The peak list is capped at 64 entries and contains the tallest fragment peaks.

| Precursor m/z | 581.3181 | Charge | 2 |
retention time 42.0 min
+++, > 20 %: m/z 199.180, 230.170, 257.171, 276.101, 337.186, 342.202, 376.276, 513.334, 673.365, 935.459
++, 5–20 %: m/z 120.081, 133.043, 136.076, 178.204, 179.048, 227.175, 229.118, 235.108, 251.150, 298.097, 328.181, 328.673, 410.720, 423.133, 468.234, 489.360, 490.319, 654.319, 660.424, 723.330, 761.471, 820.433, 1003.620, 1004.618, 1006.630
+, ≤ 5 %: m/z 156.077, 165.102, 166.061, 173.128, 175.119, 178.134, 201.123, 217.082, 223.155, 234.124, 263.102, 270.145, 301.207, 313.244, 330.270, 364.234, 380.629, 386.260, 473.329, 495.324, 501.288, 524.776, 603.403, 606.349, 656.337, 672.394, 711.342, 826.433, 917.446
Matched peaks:
120.081,imm(F)
133.043,imm(C(cam))
199.180,a2+
201.123,int. ID-CO
227.175,b2+
229.118,int. ID
230.170,cleaved tag
235.108,int. DF-CO
263.102,int. DF
298.097,int. C[Carbamidomethyl]H
342.202,b3+
376.276,y1+
410.720,y4++
423.133,int. DFC[Carbamidomethyl]
468.234,y5++
495.324,y2-H2O+
513.334,y2+
524.776,y6++
656.337,y3-NH3+
673.365,y3+
820.433,y4+
917.446,y5-H2O+
935.459,y5+
Best candidate: LIDFC[Carbamidomethyl]HK[TMT6plex]
Confidence: 99%
Modified residues: carbamidomethylation on C5 and a TMT 6/10/11-plex tag on K7
Formula: C50[13C]4H85N12[15N]O13S
Mass error: +0.1 ppm
Intensity explained: 65%
Bond coverage: 6 of 6
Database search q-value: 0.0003
Stretches of unproven order: none

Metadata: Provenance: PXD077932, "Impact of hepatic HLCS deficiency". The sample was sourced from Mus musculus. Conditions of this sample: run type: fraction series; material: liver; genotype: Hlcs floxed; time: 24 h fasted; tmt mix: eGFP-injected control and iCre-injected Hlcs liver knockout; fraction: 4. Peptides were produced with trypsin as the protease. Fragmentation: HCD; instrument: Orbitrap Fusion Lumos.